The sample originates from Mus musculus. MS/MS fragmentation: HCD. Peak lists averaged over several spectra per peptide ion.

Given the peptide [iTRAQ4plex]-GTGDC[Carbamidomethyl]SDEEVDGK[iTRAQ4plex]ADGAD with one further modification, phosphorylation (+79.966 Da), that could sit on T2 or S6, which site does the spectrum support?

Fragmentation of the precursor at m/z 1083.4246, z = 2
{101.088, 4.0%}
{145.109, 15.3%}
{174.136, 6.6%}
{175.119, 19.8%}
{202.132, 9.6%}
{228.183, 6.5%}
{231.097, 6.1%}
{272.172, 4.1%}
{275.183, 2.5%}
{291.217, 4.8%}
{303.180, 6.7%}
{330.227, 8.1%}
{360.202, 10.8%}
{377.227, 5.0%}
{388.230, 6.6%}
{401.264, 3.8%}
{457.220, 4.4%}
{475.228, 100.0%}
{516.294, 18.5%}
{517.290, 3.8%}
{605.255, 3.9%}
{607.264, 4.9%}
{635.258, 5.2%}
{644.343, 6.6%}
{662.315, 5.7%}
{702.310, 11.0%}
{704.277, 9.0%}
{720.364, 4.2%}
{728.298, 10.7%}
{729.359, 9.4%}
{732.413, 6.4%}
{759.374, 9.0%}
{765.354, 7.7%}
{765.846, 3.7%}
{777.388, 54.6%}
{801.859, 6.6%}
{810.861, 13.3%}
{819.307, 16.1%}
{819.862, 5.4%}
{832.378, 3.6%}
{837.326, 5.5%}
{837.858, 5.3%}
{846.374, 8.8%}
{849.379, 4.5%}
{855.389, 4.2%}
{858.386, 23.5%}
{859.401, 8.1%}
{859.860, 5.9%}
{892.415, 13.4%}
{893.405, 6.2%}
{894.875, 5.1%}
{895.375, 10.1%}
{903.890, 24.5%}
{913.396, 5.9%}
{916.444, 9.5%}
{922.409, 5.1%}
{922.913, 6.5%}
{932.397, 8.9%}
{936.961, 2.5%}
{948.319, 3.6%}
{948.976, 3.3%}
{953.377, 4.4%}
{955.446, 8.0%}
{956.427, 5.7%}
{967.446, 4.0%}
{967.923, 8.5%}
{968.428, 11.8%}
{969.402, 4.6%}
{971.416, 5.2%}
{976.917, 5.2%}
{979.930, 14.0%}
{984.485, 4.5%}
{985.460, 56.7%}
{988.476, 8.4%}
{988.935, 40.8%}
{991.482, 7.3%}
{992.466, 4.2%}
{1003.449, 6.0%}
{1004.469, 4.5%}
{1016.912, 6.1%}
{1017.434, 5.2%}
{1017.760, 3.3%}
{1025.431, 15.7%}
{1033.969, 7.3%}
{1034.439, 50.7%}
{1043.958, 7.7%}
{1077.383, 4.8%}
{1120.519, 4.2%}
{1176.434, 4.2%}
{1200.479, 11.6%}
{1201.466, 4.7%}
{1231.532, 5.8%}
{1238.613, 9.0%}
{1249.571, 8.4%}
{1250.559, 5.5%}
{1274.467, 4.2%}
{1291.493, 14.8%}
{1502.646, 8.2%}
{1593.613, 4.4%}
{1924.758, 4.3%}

The modification is placed on S6, which gives [iTRAQ4plex]-GTGDC[Carbamidomethyl]S[Phospho]DEEVDGK[iTRAQ4plex]ADGAD. S6 fits b2 at 303.180, b3 at 360.202 and b4 at 475.228; the alternative, T2, fails to.

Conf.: very high
Peak annotations:
| m/z | ion |
|---|---|
| 145.109 | tag ion |
| 174.136 | a1 |
| 202.132 | b1 |
| 275.183 | a2 |
| 303.180 | b2 |
| 330.227 | internal GK[iTRAQ4plex] |
| 360.202 | b3 |
| 401.264 | internal GK[iTRAQ4plex]A |
| 457.220 | b4-H2O |
| 475.228 | b4 |
| 516.294 | internal DGK[iTRAQ4plex]A |
| 517.290 | internal DGK[iTRAQ4plex]A iso1 |
| 607.264 | a5 |
| 635.258 | b5 |
| 704.277 | b6-H3PO4 |
| 720.364 | y6 |
| 759.374 | y7-H2O |
| 777.388 | y7 |
| 810.861 | b13-H3PO4++ |
| 819.307 | b7-H3PO4 |
| 837.326 | y14-H2O++ |
| 846.374 | b14-H3PO4++ |
| 859.860 | b13++ |
| 892.415 | y8 |
| 893.405 | y8 iso1 |
| 895.375 | b14++ |
| 903.890 | b15-H3PO4++ |
| 932.397 | b16-H3PO4++ |
| 967.923 | b17-H3PO4++ |
| 968.428 | b17-H3PO4++ iso1 |
| 991.482 | y9 |
| 1016.912 | b17++ |
| 1034.439 | p-H3PO4++ |
| 1077.383 | b9-H3PO4 |
| 1120.519 | y10 |
| 1249.571 | y11 |
| 1250.559 | y11 iso1 |
| 1291.493 | b11-H3PO4 |